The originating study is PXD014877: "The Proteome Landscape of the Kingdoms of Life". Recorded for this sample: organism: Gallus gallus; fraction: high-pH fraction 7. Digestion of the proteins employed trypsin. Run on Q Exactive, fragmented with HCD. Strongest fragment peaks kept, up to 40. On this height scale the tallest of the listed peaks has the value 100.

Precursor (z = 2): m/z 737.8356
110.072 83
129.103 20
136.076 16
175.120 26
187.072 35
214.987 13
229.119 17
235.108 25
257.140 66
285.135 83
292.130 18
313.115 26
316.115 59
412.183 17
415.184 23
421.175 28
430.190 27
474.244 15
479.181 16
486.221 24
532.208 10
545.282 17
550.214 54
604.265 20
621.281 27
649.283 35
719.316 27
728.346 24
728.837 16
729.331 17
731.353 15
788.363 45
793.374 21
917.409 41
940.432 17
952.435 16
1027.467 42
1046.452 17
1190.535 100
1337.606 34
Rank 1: HFYSFTNEHHR - 0.99
Mods: none; Molecular formula: C67H87N21O18; Calculated mass: 1473.6538 Da; Precursor mass error: +1.9 ppm; Share of listed intensity explained: 46%; Bonds covered: 6 of 10; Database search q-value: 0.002; Protein: DIS3 homolog, exosome endoribonuclease and 3'-5' exoribonuclease (DIS3, A0A8V0X405); Protein positions: 120-130; Precursor neutral mass: 1473.657 Da; Order not shown by the fragments: T6-H10
Identified fragments:
1190.535  y9+
110.072  imm. H
285.135  b2+
257.140  a2+
1027.467  y8+
1337.606  y10+
430.190  b3-H2O+
175.120  y1+
235.108  internal SF
793.374  y6+
729.331  parent-NH3++
940.432  y7+
728.837  parent-H2O++
136.076  imm. Y